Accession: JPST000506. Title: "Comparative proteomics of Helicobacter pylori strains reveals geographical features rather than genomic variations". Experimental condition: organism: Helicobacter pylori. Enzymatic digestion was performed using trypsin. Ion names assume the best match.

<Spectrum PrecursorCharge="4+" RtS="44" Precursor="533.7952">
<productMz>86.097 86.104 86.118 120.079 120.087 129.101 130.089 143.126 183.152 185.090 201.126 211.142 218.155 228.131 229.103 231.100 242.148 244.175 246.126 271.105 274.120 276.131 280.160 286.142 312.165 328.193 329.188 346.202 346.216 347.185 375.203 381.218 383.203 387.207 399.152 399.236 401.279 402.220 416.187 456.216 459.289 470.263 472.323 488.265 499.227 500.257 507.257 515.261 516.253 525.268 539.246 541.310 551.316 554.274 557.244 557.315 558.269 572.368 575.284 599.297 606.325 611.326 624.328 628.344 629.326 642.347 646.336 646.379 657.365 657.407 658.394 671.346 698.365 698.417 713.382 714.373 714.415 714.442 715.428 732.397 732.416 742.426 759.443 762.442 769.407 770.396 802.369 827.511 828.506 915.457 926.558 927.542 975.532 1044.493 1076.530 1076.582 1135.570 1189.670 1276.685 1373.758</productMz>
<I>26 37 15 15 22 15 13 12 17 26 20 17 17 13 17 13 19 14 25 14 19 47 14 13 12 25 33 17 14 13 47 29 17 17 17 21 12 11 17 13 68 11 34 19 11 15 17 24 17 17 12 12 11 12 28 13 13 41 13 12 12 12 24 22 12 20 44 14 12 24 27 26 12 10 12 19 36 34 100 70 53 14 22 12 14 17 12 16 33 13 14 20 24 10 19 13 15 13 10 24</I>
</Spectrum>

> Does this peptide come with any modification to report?
Yes, namely carbamidomethylation on C15.

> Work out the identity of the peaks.
346.202  y3 +QAK
459.289  y4 +L
572.368  y5 +L
732.416  y6 +C[Carbamidomethyl]
975.532  y9 +GSV
488.265  y9^2
1076.582  y10 +T
1189.670  y11 +L
1276.685  y12 +S
1373.758  y13 +P
276.131  b2 +FQ
375.203  b3 +V
759.443  b7
129.101  y1-H2O
201.126  y2-NH3
329.188  y3-NH3
557.315  b5-H2O
628.344  b6-H2O
629.326  b6-NH3
742.426  b7-NH3
387.207  int. C[Carbamidomethyl]LL
86.097  L/I immonium
120.079  F immonium

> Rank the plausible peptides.
FQVISALPSLTGSVC[Carbamidomethyl]LLQAK
Confidence in the match: confident, 99%
Other candidates: none close

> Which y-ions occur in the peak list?
y3, y4, y5, y6, y9, y10, y11, y12 and y13.

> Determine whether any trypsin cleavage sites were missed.
No site was missed.